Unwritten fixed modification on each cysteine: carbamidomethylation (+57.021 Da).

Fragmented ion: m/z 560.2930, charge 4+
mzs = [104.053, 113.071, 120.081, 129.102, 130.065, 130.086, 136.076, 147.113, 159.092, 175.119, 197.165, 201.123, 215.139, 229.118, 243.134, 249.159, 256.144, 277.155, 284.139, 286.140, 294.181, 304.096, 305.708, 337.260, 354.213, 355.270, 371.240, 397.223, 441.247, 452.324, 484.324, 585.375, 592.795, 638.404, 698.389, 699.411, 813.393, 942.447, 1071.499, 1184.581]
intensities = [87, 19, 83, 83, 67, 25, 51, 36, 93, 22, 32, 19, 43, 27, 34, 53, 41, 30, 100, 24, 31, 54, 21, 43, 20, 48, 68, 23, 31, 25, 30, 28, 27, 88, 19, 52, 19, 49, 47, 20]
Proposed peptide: KLLPWLDGMLEEDEKFFK
Assignment confidence: 0.99
Molecular formula: C106H160N22O29S
Share of listed intensity explained: 72%
Cleavages seen: 10 of 17
Species: Neurospora crassa
Measured neutral mass: 2237.143 Da
Peak annotations: imm M (104.053); imm F (120.081); y1-H2O (129.102); y1-NH3 (130.086); y1 (147.113); imm W (159.092); internal-LD-CO (201.123); internal-LE-CO (215.139); internal-LD (229.118); internal-LE (243.134); internal-PW-CO (256.144); y2-NH3 (277.155); internal-PW (284.139); internal-LDG (286.140); y2 (294.181); internal-DGM (304.096); b3-H2O (337.260); b3 (355.270); internal-LPW (397.223); y3 (441.247); b4 (452.324); y9++ (592.795); b5 (638.404); y5 (698.389); y7 (942.447); y8 (1071.499); y9 (1184.581)

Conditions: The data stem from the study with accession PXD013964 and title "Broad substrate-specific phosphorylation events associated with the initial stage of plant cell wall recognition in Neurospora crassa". The sample originates from Neurospora crassa. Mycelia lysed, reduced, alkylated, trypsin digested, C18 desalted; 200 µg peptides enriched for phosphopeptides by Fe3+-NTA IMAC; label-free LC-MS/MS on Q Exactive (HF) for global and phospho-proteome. Experimental condition: strain: FGSC 2489; genotype: wild type; medium: Vogel's salts, pre-grown on 2% sucrose; treatment: glucomannodextrins; dose: 2 mM; time: 2 minute. Cleavage enzyme: trypsin.